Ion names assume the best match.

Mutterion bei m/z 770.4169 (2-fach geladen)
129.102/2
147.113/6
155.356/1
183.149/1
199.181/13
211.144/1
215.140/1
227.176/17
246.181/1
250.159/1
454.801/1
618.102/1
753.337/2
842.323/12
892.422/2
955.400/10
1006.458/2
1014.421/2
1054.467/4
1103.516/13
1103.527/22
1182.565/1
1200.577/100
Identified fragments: y1 = 147.113 | y2 = 246.181 | y8 = 892.422 | y9 = 1006.458 | y10 = 1103.527 | y11 = 1200.577 | b2 = 227.176 | y1-H2O = 129.102 | y11-H2O = 1182.565 | a2 = 199.181 | internal-LP-CO = 183.149 | internal-LP = 211.144
First choice: ILLPPNDDTSDLVK
Confidence: near certain, 99%
Chemical formula: C68H114N16O24
Calculated monoisotopic mass: 1538.8192 Da
Bonds covered: 7 of 13
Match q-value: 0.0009
Termini: one end was not made by the enzyme

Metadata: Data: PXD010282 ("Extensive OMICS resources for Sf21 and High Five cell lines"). The study covers Spodoptera frugiperda and Trichoplusia ni. Proteolysis was carried out with trypsin. The peak lists were processed by MaxQuant, which moves fragments of known charge to their 1+ m/z.